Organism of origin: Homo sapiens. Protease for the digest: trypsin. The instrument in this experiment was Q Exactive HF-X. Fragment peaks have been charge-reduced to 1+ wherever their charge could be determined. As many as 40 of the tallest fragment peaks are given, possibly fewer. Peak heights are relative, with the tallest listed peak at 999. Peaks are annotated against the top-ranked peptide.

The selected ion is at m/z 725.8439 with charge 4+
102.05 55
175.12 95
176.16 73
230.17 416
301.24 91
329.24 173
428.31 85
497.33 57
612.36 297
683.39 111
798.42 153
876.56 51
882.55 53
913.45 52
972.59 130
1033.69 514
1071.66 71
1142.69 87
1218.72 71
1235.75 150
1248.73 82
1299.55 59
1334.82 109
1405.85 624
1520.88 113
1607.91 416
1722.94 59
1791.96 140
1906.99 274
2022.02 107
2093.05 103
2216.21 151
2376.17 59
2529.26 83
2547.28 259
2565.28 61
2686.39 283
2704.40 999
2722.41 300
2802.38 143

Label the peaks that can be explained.
175.12 (y_1 +R) | 1033.69 (y_5) | 1235.75 (y_7 +SD) | 1334.82 (y_8 +V) | 1405.85 (y_9 +A) | 1520.88 (y_10 +D) | 1607.91 (y_11 +S) | 1722.94 (y_12 +D) | 329.24 (b_1 +[+229.1629]-V) | 428.31 (b_2 +V) | 1218.72 (y_7-NH3) | 1791.96 (y_13-H3PO4) | 1906.99 (y_14-H3PO4) | 2022.02 (y_15-H3PO4) | 2093.05 (y_16-H3PO4) | 497.33 (b_3-H3PO4) | 612.36 (b_4-H3PO4) | 683.39 (b_5-H3PO4) | 798.42 (b_6-H3PO4) | 913.45 (b_7-H3PO4) | 301.24 (a_1) | 230.17 (tag ion)

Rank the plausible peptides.
1. [+229.1629]-VVS[+79.9663]DADDS[+79.9663]DSDAVSDK[+229.1629]SGK[+229.1629]R: 98%